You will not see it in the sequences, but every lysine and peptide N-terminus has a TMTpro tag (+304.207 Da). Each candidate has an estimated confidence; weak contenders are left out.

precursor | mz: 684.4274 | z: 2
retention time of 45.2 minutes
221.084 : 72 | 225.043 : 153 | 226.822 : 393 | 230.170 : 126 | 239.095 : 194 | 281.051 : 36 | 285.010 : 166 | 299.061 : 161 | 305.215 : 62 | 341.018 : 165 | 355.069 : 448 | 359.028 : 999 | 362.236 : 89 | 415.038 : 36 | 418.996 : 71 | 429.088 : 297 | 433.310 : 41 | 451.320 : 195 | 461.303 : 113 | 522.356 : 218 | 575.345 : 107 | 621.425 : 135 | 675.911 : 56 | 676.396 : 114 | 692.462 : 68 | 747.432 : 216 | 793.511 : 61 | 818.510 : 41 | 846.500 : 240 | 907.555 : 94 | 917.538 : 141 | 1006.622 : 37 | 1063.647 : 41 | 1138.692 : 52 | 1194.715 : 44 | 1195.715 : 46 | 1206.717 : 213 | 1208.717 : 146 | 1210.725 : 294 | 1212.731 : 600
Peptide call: GVNTAVAK (secure, 99%)
Chemical formula: C48[13C]14H108N12[15N]4O17
Theoretical neutral mass: 1366.8429 Da
Mass error: -2.0 ppm
Bonds covered: 7 of 7
Residues the ladder does not order: none
Explained peaks: 305.22 (tag ion) | 362.24 (b1) | 433.31 (a2) | 451.32 (y1) | 461.30 (b2) | 522.36 (y2) | 575.35 (b3) | 621.43 (y3) | 675.91 (prec-NH3(2+)) | 676.40 (b4) | 692.46 (y4) | 747.43 (b5) | 793.51 (y5) | 818.51 (a6) | 846.50 (b6) | 907.56 (y6) | 917.54 (b7) | 1006.62 (y7)

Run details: Peptides were produced with trypsin as the protease. MS used: Orbitrap Fusion Lumos.